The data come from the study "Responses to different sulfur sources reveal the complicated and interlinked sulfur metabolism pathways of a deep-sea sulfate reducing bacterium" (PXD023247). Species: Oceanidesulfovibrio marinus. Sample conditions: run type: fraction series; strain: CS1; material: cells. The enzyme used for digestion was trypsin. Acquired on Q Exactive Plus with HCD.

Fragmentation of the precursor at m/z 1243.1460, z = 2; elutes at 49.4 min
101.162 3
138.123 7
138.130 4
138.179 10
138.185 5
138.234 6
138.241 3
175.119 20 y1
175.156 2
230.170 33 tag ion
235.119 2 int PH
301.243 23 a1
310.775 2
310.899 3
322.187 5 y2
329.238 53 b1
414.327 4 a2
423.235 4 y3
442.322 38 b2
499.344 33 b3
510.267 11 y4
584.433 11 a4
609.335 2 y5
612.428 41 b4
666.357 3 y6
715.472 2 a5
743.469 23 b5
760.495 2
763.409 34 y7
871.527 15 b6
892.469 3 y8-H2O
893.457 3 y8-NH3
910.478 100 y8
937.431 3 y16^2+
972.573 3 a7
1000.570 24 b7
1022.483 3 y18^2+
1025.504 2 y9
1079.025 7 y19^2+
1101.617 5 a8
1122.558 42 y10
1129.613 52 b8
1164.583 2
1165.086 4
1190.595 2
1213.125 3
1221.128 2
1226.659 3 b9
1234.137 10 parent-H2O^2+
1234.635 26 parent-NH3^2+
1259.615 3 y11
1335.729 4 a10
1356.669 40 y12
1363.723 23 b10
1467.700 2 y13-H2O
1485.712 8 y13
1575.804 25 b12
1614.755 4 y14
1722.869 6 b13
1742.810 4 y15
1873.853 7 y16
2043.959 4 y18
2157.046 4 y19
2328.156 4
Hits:
1. (tmt)-VLGIMQEEPHPDFPGVSTFR | very strong
Mods: a TMT 6/10/11-plex tag on the N-terminus
Molecular formula: C110[13C]4H174N27[15N]O32S
Matched intensity: 92%
Backbone bonds with an ion: 19 of 19
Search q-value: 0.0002
Protein: Tripartite tricarboxylate transporter substrate binding protein (DQK91_02585, A0A6P1ZQS4)
Order not fixed by the main ion series: none